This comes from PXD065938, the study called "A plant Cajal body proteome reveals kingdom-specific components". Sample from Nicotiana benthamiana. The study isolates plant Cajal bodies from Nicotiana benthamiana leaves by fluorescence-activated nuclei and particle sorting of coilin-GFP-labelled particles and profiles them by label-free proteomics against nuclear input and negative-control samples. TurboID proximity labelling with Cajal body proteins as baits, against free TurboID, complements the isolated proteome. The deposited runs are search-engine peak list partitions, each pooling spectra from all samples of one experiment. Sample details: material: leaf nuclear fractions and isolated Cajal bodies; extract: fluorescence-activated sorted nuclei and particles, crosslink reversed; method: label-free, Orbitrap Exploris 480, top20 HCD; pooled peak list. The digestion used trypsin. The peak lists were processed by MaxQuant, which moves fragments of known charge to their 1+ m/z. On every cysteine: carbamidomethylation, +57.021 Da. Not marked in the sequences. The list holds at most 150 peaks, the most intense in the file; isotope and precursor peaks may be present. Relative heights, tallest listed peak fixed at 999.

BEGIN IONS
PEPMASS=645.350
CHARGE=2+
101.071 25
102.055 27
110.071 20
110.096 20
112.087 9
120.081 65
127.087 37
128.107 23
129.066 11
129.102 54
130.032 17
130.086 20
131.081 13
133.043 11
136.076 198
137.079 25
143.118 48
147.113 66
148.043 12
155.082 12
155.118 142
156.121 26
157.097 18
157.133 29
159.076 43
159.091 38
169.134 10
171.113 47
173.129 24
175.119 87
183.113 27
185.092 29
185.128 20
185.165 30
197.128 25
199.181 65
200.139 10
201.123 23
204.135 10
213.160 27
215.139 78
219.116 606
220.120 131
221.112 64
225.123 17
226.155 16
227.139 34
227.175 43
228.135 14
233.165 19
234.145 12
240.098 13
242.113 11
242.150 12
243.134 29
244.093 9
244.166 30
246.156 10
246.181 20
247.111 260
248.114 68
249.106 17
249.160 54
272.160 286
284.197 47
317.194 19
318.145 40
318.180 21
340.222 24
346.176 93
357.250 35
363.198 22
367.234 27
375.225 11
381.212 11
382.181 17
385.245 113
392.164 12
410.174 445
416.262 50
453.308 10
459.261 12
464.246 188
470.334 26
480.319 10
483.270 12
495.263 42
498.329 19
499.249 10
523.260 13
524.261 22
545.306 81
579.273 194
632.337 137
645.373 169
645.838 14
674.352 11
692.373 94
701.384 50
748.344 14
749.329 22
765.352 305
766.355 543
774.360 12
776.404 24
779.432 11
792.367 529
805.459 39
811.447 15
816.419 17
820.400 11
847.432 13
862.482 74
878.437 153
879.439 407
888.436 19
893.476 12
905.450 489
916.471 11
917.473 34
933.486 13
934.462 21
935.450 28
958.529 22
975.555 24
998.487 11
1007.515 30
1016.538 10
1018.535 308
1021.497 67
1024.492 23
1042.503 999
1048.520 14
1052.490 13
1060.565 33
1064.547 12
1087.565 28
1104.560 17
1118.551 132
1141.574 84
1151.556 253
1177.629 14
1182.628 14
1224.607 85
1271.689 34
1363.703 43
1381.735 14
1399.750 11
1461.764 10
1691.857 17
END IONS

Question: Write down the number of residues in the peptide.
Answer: The peptide has 12 residues.

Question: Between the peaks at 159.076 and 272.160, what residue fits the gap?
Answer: The step is 113.084; leucine or isoleucine (L/I) has residue mass 113.084 and matches it.

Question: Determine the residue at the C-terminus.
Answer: Arginine, i.e. R.

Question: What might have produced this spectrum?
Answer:
1) TGILLCTDVAAR, probability 99%

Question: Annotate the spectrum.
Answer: y1 at 175.119, y2 at 246.156, y3 at 317.194, y4 at 416.262, y6 at 632.337, y7 at 792.367, y8 at 905.450, y9 at 1018.535, b2 at 159.076, b3 at 272.160, b4 at 385.245, b5 at 498.329, y7-H2O at 774.360, b4-H2O at 367.234, b5-H2O at 480.319, a2 at 131.081, a3 at 244.166, a4 at 357.250, a5 at 470.334, int VAA at 242.150, int GIL at 284.197, immonium R-NH3 at 112.087, immonium C(cam) at 133.043

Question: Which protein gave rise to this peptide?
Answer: ATP-dependent RNA helicase (LOC104212347, A0A1U7UV10, Nicotiana sylvestris), residues 376 to 387 (not unique: other genes encoding it, 2).